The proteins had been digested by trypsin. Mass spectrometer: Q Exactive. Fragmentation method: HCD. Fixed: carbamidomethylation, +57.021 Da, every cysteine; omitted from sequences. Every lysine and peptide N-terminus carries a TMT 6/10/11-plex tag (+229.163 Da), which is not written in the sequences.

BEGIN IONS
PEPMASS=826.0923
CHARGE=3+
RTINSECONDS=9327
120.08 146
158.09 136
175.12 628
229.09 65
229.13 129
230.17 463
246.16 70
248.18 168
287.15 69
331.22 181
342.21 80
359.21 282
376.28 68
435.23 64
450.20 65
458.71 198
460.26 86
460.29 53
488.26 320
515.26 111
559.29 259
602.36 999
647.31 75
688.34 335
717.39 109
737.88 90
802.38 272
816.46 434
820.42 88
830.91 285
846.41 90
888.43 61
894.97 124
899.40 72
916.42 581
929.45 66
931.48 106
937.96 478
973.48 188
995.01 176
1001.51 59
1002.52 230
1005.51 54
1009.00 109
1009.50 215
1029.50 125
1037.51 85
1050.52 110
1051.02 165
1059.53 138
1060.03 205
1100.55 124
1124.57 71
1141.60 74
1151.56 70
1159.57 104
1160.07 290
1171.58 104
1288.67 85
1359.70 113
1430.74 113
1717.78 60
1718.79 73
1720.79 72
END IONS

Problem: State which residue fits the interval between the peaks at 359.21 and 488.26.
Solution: Difference 129.05, in line with glutamate (E) (residue mass 129.04).

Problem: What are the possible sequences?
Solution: EEAENNLAAFRADVDAATLAR 99%

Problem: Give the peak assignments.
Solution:
- y1, 175.12
- y2, 246.16
- y4, 460.29
- y6, 602.36
- y7, 717.39
- y8, 816.46
- y9, 931.48
- y10, 1002.52
- y17 2+, 894.97
- y19 2+, 995.01
- b1, 359.21
- b2, 488.26
- b3, 559.29
- b4, 688.34
- b5, 802.38
- b6, 916.42
- b7, 1029.50
- b8, 1100.55
- b9, 1171.58
- b11 2+, 737.88
- b13 2+, 830.91
- b15 2+, 937.96
- b16 2+, 973.48
- b17 2+, 1009.00
- b18 2+, 1059.53
- y1-NH3, 158.09
- y2-NH3, 229.13
- y3-NH3, 342.21
- y11-NH3, 1141.60
- y12-NH3, 1288.67
- y13-NH3, 1359.70
- y14-NH3, 1430.74
- b6-NH3, 899.40
- b15-NH3 2+, 929.45
- b18-H2O 2+, 1050.52
- a1, 331.22
- a2, 460.26
- a6, 888.43
- a7, 1001.51
- prec-NH3 3+, 820.42
- internal NN, 229.09
- Imm-F, 120.08
- tag ion, 230.17
- b17 2+ isotope, 1009.50
- b18-H2O 2+ isotope, 1051.02
- b18 2+ isotope, 1060.03

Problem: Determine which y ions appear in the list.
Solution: y1, y2, y4, y6, y7, y8, y9, y10, y17 and y19.

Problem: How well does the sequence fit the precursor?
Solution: The calculated value is m/z 826.0925, and the resulting error is -0.2 ppm.